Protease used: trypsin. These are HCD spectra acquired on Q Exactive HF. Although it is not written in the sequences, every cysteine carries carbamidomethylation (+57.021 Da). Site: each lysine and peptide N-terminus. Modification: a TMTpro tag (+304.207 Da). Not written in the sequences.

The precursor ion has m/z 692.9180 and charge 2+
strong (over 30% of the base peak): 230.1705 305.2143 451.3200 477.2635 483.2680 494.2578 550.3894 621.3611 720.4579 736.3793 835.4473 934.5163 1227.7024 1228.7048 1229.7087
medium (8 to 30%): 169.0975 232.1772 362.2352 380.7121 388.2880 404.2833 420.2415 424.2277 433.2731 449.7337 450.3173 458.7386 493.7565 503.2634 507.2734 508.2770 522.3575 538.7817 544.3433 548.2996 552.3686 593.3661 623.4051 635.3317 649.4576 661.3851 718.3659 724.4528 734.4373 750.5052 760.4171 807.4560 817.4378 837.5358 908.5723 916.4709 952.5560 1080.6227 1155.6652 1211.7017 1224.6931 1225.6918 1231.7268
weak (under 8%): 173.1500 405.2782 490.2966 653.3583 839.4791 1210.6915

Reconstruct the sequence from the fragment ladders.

Precursor m/z 692.9180 at 2+ works out to 1383.821 Da neutral mass.

y ladder, starting at 19.018 for water plus a proton, read from the C-terminus:
y1 451.3200: +432.3022 = K(+304.21)
y2 550.3894: +99.0694 = V
y3 649.4576: +99.0682 = V
y4 750.5052: +101.0476 = T
y5 837.5358: +87.0306 = S
y6 908.5723: +71.0365 = A
How far from the last y ion to MH+? 476.26 = a gap, perhaps D + G, after taking off the terminal +304.21

b ladder as read from the N-terminus, with a proton (1.007) as the base:
b1 362.2352: +361.2279 = G with the terminal +304.21
b2 477.2635: +115.0283 = D
b3 548.2996: +71.0361 = A
b4 635.3317: +87.0321 = S
b5 736.3793: +101.0476 = T
b6 835.4473: +99.0680 = V
b7 934.5163: +99.0690 = V
MH+ - H2O - last b ion: 432.30 = K(+304.21)

For the matched peptide, GDASTVVK, the calculated mass is 1383.822 Da.

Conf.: 99%
Marked peaks: 305.2143 is tag ion, 362.2352 is b(1), 451.3200 is y(1), 477.2635 is b(2), 548.2996 is b(3), 550.3894 is y(2), 635.3317 is b(4), 649.4576 is y(3), 718.3659 is b(5)-18, 736.3793 is b(5), 750.5052 is y(4), 807.4560 is a(6), 817.4378 is b(6)-18, 835.4473 is b(6), 837.5358 is y(5), 908.5723 is y(6), 934.5163 is b(7)